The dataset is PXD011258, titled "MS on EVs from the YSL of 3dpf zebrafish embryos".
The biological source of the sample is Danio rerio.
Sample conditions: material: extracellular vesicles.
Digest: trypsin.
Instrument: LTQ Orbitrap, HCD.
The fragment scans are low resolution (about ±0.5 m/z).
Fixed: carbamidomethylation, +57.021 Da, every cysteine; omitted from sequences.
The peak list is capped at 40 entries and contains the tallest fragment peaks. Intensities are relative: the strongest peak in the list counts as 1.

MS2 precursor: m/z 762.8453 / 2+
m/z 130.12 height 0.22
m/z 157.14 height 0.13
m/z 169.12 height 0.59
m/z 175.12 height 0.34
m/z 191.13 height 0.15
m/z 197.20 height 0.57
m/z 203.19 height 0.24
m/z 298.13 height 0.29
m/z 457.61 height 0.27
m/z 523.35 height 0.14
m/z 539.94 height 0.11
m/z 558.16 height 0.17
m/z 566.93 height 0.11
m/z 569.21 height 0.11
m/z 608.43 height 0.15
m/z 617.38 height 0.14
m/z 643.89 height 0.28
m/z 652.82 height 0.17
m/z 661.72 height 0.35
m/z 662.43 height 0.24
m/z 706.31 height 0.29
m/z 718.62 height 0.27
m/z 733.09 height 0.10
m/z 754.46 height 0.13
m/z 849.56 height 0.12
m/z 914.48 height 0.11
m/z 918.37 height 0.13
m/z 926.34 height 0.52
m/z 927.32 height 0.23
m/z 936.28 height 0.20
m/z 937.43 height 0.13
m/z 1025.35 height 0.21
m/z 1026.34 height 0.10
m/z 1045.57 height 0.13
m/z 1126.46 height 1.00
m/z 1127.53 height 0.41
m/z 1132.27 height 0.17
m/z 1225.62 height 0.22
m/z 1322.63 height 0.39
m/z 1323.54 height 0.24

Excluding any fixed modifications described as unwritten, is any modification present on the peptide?
Nope.

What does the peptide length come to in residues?
The peptide has 14 residues.

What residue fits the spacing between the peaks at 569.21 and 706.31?
The gap is 137.10, which matches histidine (H), residue mass 137.06.

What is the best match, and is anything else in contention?
#1 TTPVTVGYHCMSTA: firm

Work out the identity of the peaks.
191.13,y2
569.21,y5
706.31,y6
926.34,y8
1025.35,y9
1126.46,y10
1225.62,y11
1322.63,y12
661.72,y12++
203.19,b2
718.62,b13++
652.82,y12-H2O++
175.12,a2
927.32,y8 isotope
1026.34,y9 isotope
1127.53,y10 isotope
1323.54,y12 isotope

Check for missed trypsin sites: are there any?
No.